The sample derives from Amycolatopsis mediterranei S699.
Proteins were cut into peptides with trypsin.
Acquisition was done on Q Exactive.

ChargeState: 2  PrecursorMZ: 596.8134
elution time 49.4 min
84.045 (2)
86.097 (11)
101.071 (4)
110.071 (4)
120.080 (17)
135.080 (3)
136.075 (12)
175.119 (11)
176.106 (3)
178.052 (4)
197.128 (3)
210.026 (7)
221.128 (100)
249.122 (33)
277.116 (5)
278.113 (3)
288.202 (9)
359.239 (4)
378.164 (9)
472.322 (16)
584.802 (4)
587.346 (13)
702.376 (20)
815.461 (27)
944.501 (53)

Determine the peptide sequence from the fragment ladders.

Precursor: m/z 596.8134; charge: 2+; neutral mass: 1191.612 Da.

Reading from the C-terminal end, the y series starts at water plus a proton (19.018):
y1 175.119: +156.101 = R
y2 288.202: +113.083 = L/I
y3 359.239: +71.037 = A
y4 472.322: +113.083 = L/I
y5 587.346: +115.024 = D
y6 702.376: +115.030 = D
y7 815.461: +113.085 = L/I
y8 944.501: +129.040 = E
From: last y ion; to: whole peptide (MH+); difference: 248.12 = a gap, perhaps F + T

b ions read from the N-terminal end; the starting point is a proton (1.007):
b2 249.122: +248.115 = a gap, perhaps F + T
b3 378.164: +129.042 = E

Together the steps give [gap 248.115]ELDDLALR, with each open stretch written as its mass. Any L could be I.

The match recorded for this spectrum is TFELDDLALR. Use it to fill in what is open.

Gap 248.115 -> TF (248.116)
Calculated mass 1191.614 Da; observed 1191.612 Da.

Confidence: 99%
Peak annotations: 221.128 [a2], 944.501 [y8], 249.122 [b2], 815.461 [y7], 702.376 [y6], 120.080 [F immonium], 472.322 [y4], 587.346 [y5], 86.097 [L/I immonium], 175.119 [y1], 288.202 [y2], 378.164 [b3], 277.116 [int. FE], 359.239 [y3], 84.045 [E-H2O immonium]